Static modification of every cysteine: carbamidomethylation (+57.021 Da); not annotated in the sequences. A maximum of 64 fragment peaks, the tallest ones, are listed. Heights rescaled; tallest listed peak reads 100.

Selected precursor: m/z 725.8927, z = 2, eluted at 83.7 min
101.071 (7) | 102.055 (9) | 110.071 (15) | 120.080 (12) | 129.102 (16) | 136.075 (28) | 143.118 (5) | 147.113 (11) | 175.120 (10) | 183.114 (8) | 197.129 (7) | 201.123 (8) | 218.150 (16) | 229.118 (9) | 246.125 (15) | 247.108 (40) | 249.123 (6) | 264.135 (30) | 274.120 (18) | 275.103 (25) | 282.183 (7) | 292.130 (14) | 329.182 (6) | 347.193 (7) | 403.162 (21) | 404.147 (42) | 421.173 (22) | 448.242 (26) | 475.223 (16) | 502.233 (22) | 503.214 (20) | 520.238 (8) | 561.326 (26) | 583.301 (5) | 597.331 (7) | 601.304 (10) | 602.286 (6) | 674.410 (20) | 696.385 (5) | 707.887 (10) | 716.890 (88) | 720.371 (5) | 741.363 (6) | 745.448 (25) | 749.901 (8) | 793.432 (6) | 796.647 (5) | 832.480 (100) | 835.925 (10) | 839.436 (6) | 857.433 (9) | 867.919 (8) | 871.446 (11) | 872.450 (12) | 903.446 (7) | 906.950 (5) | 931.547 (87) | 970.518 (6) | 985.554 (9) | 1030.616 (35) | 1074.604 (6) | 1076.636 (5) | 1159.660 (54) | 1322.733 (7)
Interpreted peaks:
- a1, 101.071
- immonium E, 102.055
- y1-H2O, 129.102
- immonium Y, 136.075
- y1, 147.113
- y2-NH3, 201.123
- y2, 218.150
- EV internal, 229.118
- a2, 264.135
- b2-H2O, 274.120
- b2-NH3, 275.103
- b2, 292.130
- y3-H2O, 329.182
- y3, 347.193
- b3-H2O, 403.162
- b3-NH3, 404.147
- b3, 421.173
- y4, 448.242
- b4-H2O, 502.233
- b4-NH3, 503.214
- b4, 520.238
- y5, 561.326
- b5-H2O, 601.304
- b5-NH3, 602.286
- y6, 674.410
- precursor-H2O^2, 716.890
- y7, 745.448
- y8, 832.480
- b8-H2O, 872.450
- y9, 931.547
- y10, 1030.616
- y11, 1159.660
- y12, 1322.733
Putative IDs:
1. QYEVVSALLTEAK, confident
Calculated monoisotopic mass: 1449.7715 Da; Precursor error: -0.5 ppm; Matched intensity: 75%; Protein: Uncharacterized protein (TGME49_289540, S8EZZ7); Location: 339-351; Species: Toxoplasma gondii; Measured neutral mass: 1449.771 Da; Order not fixed by the main ion series: none

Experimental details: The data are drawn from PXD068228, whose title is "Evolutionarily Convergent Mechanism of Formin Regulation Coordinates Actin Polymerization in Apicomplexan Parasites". Taxonomy: Toxoplasma gondii ME49. Sample details: strain: ME49; extract: in-gel tryptic digest. Enzymatic digestion was performed using trypsin. Which instrument? Orbitrap Eclipse.